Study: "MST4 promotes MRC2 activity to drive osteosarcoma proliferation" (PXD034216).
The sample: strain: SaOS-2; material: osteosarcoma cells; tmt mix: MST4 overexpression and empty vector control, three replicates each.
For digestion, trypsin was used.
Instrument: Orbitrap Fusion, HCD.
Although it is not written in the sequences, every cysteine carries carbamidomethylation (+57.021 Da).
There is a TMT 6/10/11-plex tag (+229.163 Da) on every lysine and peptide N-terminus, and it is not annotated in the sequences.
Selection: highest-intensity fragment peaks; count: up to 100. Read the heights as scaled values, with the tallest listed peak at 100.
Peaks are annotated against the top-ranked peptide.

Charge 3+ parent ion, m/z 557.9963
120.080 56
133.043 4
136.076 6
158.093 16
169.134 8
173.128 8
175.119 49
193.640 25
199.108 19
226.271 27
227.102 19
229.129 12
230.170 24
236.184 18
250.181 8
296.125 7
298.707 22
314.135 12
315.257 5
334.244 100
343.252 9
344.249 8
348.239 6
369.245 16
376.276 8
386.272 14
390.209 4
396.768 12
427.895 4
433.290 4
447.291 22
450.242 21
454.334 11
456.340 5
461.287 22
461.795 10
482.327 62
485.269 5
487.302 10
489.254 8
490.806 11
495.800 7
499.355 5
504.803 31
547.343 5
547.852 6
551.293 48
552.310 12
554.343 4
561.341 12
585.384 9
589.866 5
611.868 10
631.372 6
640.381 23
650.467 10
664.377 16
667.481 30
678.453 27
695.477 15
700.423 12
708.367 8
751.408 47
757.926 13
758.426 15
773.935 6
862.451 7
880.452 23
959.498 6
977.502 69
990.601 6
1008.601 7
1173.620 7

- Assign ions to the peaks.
    120.08 immonium F
  158.09 y1-NH3
  175.12 y1
  193.64 b1++
  199.11 int PE-CO
  227.10 int PE
  229.13 y2-NH3
  230.17 whole tag
  250.18 b2++
  296.13 int PES-H2O
  298.71 b3++
  314.14 int PES
  348.24 b4++
  386.27 b1
  396.77 b5++
  450.24 y4
  461.29 b6++
  482.33 b2-NH3
  489.25 y9++
  495.80 b7-H2O++
  499.36 b2
  504.80 b7++
  551.29 y5
  561.34 b8++
  611.87 b9++
  631.37 b10-H2O++
  640.38 b10++
  664.38 y6
  667.48 a4
  678.45 b4-NH3
  695.48 b4
  751.41 y7
  862.45 y8-H2O
  880.45 y8
  959.50 y9-H2O
  977.50 y9
  990.60 b7-H2O
  1008.60 b7
  1173.62 y11

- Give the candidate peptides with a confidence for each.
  {"RLPVPESITGFAR": 0.99}

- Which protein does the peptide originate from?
  CDGSH iron-sulfur domain-containing protein 2 (CISD2, Q8N5K1), residues 20 to 32.

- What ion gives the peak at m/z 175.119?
  m/z 175.119, ion y1, the last residue (R), charge 1+.